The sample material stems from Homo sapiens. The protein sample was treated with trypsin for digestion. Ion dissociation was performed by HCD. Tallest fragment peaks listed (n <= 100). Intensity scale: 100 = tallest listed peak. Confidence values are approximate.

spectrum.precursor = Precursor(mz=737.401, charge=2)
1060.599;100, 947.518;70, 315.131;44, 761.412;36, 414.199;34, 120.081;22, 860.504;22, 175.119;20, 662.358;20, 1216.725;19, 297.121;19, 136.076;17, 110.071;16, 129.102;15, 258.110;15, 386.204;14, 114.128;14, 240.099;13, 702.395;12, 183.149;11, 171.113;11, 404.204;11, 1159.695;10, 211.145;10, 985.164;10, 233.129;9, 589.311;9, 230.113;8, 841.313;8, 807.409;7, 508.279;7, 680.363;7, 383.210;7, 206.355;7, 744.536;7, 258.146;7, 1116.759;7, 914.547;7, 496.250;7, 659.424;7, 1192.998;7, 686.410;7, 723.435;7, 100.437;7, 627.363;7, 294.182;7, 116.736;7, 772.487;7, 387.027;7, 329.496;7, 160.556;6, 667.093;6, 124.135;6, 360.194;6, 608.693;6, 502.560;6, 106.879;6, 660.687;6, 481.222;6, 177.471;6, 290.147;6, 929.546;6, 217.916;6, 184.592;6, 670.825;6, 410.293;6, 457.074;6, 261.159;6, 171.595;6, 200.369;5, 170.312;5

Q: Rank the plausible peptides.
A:
#1 [Acetyl]-NTGVISVVTTGLDR (confident, 99%)

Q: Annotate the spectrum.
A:
y1+ 175.12
y2+ 290.15
y7+ 761.41
y9+ 947.52
y10+ 1060.60
b2+ 258.11
b3+ 315.13
b4+ 414.20
y3-NH3+ 386.20
b2-H2O+ 240.10
b3-H2O+ 297.12
a2+ 230.11
internal-GL 171.11
internal-TGV 258.15

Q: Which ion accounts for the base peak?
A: The peak at m/z 1060.599 comes from y10+, that is, the last 10 residues (ISVVTTGLDR), charge 1+.